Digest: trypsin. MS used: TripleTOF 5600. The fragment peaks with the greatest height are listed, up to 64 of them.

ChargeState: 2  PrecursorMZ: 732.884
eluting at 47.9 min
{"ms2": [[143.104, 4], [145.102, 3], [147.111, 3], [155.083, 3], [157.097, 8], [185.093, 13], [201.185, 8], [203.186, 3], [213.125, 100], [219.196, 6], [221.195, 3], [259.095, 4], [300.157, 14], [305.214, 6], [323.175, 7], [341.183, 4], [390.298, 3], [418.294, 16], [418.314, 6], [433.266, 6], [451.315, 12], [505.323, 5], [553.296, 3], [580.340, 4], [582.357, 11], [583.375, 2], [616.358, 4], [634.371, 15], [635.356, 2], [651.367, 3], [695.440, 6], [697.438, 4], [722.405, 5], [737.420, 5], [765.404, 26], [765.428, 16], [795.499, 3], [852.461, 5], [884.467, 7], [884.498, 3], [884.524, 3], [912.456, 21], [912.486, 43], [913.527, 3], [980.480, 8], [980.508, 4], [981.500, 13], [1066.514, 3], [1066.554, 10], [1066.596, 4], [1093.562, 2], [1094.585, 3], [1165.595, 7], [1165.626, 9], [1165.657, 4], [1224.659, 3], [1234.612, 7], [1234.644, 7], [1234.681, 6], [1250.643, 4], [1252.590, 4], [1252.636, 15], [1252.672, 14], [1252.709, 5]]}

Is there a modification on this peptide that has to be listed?
Yes. Modification entry: an iTRAQ 8-plex tag on the N-terminus.

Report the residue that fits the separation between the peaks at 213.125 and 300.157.
Peak-to-peak difference 87.032; matches serine (S), residue mass 87.032.

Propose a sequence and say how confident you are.
(itraq8)-ISEMFPGVSPP
Conf.: high, 99%
Could also be: none

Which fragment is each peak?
{"int. PG": 155.083, "int. GV": 157.097, "int. SP": 185.093, "y_2": 213.125, "y_3": 300.157, "intact tag": 305.214, "int. PGVS": 341.183, "a_1": 390.298, "b_1": 418.294, "b_2": 505.323, "y_6": 553.296, "b_3-18": 616.358, "b_3": 634.371, "a_4": 737.420, "b_4": 765.404, "b_5": 912.486, "b_7": 1066.554, "b_8": 1165.626, "a_9": 1224.659, "b_9-18": 1234.644, "b_9": 1252.672}

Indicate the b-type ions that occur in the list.
b1, b2, b3, b4, b5, b7, b8 and b9.

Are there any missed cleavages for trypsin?
None were missed.

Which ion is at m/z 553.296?
Ion y_6 is the peak at m/z 553.296: the last 6 residues (PGVSPP), charge 1+.